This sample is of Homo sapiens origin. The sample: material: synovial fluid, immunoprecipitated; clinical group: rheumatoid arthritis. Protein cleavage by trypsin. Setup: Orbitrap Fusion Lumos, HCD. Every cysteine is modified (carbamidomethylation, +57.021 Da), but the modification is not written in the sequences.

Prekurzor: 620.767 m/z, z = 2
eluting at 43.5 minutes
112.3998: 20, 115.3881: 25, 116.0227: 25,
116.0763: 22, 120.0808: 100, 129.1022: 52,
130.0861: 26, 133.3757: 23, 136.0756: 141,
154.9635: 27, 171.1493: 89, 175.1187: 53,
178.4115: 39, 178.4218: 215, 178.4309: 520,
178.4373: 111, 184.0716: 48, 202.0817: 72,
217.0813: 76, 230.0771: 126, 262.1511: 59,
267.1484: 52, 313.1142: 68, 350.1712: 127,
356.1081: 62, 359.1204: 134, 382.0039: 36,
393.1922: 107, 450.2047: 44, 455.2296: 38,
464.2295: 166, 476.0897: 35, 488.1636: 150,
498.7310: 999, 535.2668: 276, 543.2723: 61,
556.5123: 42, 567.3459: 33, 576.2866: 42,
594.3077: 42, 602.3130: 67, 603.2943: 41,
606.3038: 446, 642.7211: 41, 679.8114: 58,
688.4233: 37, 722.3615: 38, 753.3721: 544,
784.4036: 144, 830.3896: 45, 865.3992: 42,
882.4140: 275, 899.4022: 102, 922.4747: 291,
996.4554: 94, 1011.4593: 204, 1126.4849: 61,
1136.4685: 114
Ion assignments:
175.1187: y1 +R
262.1511: y2 +S
393.1922: y3 +M
464.2295: y4 +A
535.2668: y5 +A
606.3038: y6 +A
753.3721: y7 +F
882.4140: y8 +E
1011.4593: y9 +E
1126.4849: y10 +S(fo)
230.0771: b2 +NS(fo)
359.1204: b3 +E
488.1636: b4 +E
202.0817: a2
120.0808: F immonium
Match: NS(fo)EEFAAAMSR
Confidence in the match: likely, 80%
Other contenders: (fo)-NSEEFAAAMSR (long shot, 10%)
Positional isomers that this scan does not fully resolve.
Protein's organism: Homo sapiens | Observed mass: 1239.519 Da